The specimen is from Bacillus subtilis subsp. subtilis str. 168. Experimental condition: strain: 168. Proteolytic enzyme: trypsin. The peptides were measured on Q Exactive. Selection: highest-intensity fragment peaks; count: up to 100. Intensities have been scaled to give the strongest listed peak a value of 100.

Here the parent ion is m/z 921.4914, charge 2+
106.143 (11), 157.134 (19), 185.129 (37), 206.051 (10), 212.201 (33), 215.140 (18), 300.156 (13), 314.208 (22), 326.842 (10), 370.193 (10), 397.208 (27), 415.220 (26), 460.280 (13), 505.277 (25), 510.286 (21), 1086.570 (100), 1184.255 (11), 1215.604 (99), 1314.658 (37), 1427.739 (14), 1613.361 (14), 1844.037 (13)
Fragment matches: none made
Ranking: unassigned
Observed mass: 1840.968 Da